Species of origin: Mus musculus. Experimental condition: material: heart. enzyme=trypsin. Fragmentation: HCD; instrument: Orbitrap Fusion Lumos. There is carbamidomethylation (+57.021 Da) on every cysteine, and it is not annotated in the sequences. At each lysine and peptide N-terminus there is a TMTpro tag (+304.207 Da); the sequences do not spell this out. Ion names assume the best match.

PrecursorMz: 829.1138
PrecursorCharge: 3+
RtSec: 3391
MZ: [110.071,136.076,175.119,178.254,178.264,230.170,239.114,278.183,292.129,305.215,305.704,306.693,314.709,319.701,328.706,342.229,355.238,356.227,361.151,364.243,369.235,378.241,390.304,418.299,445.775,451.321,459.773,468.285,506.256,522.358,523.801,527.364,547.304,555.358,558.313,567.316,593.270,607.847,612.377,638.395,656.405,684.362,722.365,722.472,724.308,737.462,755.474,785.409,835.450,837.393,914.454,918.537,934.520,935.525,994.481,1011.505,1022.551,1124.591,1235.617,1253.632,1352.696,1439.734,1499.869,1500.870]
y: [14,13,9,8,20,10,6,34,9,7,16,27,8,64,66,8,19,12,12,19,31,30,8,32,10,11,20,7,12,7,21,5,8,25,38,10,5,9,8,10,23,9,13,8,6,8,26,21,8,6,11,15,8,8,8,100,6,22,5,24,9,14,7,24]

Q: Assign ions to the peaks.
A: 110.071 immonium H, 136.076 immonium Y, 175.119 y1, 239.114 internal HT, 278.183 b2^2+, 292.129 internal YQ, 305.215 intact tag, 319.701 b3-H2O^2+, 328.706 b3^2+, 369.235 b4-H2O^2+, 378.241 b4^2+, 390.304 a1, 418.299 b1, 459.773 b5^2+, 506.256 y8^2+, 523.801 b6^2+, 527.364 a2, 547.304 y4, 555.358 b2, 558.313 b7-H2O^2+, 567.316 b7^2+, 593.270 internal PETHQ, 607.847 b8-H2O^2+, 638.395 b3-H2O, 656.405 b3, 684.362 y5, 724.308 internal PETHQM, 737.462 b4-H2O, 755.474 b4, 785.409 y6, 914.454 y7, 918.537 b5, 994.481 y8-NH3, 1011.505 y8, 1124.591 y9, 1235.617 y10-H2O, 1253.632 y10, 1352.696 y11, 1439.734 y12

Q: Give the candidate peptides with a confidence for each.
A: LHTVYQSVELPETHQMLR, 99%
Probable co-eluting peptide: TNSDLVSLAK, 2+, precursor 828.50. Ions: 451.321 y1, 522.358 y2, 722.365 b4, 722.472 y4, 835.450 b5, 934.520 b6